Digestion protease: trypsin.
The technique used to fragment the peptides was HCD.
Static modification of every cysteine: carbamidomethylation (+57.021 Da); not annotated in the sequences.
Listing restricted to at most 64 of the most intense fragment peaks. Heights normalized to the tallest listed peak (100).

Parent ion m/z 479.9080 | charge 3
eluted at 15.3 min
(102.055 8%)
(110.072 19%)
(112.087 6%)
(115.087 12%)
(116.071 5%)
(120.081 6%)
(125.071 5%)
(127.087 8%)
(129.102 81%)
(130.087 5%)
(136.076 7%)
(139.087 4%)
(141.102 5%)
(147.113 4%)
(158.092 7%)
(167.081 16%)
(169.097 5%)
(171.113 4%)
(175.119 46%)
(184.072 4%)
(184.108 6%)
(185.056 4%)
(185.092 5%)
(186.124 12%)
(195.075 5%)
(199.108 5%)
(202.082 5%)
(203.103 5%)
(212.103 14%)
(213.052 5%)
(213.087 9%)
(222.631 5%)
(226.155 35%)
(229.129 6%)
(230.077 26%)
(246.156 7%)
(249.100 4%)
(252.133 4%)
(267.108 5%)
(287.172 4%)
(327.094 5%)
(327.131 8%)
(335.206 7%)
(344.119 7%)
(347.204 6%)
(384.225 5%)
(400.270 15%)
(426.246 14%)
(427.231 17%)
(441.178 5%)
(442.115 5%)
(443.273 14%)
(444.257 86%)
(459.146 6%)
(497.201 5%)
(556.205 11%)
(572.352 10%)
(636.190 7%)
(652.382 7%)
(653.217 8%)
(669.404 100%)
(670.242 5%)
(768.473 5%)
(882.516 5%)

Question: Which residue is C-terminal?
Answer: It is arginine (R).

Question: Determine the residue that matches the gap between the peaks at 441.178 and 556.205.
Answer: Subtraction gives 115.027, which matches the residue mass of aspartate (D) (115.027).

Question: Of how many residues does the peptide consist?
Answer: Residues: 13.

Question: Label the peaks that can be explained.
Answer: y6+ 669.404 | y4+ 444.257 | y1+ 175.119 | int(PK) 226.155 | int(ND) 230.077 | y4-NH3+ 427.231 | y4-H2O+ 426.246 | b2+ 212.103 | b5+ 556.205 | y5+ 572.352 | b6-NH3+ 653.217 | b3+ 327.131 | y1-NH3+ 158.092 | y2+ 246.156 | y6++ 335.206 | y6-NH3+ 652.382 | int(NDN) 344.119 | y2-NH3+ 229.129 | int(NDND) 459.146 | a2+ 184.108 | y3+ 347.204 | imm(R-NH3) 112.087 | int(ND-CO) 202.082 | int(PT) 199.108 | b6+ 670.242 | b4+ 441.178 | y4++ 222.631 | y7+ 768.473 | y8+ 882.516 | b2-NH3+ 195.075 | int(PT-CO) 171.113

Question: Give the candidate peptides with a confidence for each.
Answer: PNDNDNVPKPTAR
P(correct): 0.99
Alternatives: nothing close

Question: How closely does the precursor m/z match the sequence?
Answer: +0.9 ppm, based on a calculated m/z of 479.9075.

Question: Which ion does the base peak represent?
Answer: The peak at m/z 669.404 comes from y6+, that is, the last 6 residues (PKPTAR), charge 1+.

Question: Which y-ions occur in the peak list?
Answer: y1, y2, y3, y4, y5, y6, y7 and y8.